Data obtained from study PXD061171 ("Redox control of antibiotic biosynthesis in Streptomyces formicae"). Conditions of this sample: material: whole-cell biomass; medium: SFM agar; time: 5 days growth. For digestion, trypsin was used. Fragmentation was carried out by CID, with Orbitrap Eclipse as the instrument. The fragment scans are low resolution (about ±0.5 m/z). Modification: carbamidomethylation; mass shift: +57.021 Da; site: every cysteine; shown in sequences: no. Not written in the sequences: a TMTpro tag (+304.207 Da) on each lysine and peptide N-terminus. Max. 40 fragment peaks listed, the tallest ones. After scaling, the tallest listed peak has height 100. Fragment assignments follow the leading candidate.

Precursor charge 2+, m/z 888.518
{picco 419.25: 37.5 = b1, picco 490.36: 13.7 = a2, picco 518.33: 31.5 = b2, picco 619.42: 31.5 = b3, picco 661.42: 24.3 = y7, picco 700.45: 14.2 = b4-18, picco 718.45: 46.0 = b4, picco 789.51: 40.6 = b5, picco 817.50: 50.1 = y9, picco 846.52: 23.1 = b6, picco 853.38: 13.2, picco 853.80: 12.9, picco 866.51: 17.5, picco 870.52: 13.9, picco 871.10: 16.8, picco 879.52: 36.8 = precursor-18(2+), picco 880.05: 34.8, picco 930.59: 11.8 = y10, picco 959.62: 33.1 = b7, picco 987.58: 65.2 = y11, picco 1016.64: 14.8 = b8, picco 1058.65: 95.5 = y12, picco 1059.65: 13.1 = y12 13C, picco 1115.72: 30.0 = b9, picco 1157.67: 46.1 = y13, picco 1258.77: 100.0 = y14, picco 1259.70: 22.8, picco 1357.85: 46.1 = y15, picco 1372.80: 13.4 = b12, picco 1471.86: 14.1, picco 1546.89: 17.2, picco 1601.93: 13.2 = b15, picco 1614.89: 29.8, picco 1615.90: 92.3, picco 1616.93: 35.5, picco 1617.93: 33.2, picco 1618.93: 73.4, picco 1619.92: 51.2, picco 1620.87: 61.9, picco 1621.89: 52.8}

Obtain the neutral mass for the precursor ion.
1775.021 Da, where the mass equals 2 times (m/z − 1.00728).

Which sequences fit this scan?
NVTVAGLGVSGISAAR
Probability: 0.99

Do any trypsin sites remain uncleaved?
Zero missed sites.

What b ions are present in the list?
b1, b2, b3, b4, b5, b6, b7, b8, b9, b12 and b15.

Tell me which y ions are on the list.
y7, y9, y10, y11, y12, y13, y14 and y15.

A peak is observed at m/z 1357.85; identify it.
The peak at m/z 1357.85 comes from y15, that is, the last 15 residues (VTVAGLGVSGISAAR), charge 1+.